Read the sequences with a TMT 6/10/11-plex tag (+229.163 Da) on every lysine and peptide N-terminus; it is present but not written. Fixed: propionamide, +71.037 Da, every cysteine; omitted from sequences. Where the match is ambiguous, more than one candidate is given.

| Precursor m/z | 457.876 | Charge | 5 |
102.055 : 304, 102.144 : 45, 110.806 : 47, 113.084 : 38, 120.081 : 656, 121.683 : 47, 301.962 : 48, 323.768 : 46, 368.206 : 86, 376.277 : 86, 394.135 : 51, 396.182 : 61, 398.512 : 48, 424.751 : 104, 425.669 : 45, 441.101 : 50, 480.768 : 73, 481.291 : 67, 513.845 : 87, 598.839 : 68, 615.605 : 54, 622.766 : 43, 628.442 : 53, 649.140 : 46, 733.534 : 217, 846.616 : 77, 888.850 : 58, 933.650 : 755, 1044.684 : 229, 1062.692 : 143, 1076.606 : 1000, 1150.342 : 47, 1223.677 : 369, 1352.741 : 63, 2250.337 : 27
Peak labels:
376.277: y1
733.534: y2
846.616: y3
933.650: y4
1062.692: y5
368.206: b4 2+
424.751: b5 2+
481.291: b6 2+
1076.606: b7
1223.677: b8
1044.684: y5-H2O
102.055: immonium E
120.081: immonium F
Call: HRPDLLDFESLKK
P(correct): 99%
Modifications: only the fixed ones; Molecular formula: C96[13C]12H176N23[15N]3O27; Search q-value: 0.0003; Species: Mus musculus; Measured neutral mass: 2284.344 Da; Order taken from the database: H1-D4

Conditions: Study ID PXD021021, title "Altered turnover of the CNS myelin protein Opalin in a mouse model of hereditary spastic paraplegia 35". Organism: Mus musculus. Experimental condition: material: brain myelin; mixed conditions: wild type and FA2H knockout at 6, 13 and 17 months. Proteolysis: trypsin. Spectrometer: LTQ Orbitrap Velos. The software merged each recognised isotope cluster into one peak at charge 1.